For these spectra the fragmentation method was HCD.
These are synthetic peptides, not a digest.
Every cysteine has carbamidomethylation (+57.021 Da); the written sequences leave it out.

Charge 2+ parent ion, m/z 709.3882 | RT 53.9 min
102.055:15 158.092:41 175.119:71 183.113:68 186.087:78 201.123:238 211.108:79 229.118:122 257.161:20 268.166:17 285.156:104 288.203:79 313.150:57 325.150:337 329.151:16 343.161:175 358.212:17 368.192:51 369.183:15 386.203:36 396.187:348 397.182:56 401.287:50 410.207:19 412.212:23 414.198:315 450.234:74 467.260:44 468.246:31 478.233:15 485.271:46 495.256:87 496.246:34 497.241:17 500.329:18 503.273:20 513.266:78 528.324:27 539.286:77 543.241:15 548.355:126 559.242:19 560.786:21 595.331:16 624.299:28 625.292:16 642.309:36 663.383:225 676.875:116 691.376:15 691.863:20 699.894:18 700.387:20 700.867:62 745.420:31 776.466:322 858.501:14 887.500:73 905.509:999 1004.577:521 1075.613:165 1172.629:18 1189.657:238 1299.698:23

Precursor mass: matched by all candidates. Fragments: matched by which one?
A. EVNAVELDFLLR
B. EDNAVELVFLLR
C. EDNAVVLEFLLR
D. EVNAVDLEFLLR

Option: A; peptide: EVNAVELDFLLR. Count the b and y ions that match: 16 for A, 4 for B, 4 for C and 13 for D.

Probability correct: 99%
Fragment ions:
mz,ion
175.119,y1 +R
288.203,y2 +L
401.287,y3 +L
548.355,y4 +F
663.383,y5 +D
776.466,y6 +L
905.509,y7 +E
1004.577,y8 +V
1075.613,y9 +A
1189.657,y10 +N
595.331,y10++
229.118,b2 +EV
343.161,b3 +N
414.198,b4 +A
513.266,b5 +V
642.309,b6 +E
158.092,y1-NH3
887.500,y7-H2O
1172.629,y10-NH3
211.108,b2-H2O
325.150,b3-H2O
396.187,b4-H2O
495.256,b5-H2O
624.299,b6-H2O
102.055,a1
201.123,a2
386.203,a4
485.271,a5
700.387,precursor-H2O++
700.867,precursor-NH3++
186.087,NA internal
285.156,VNA internal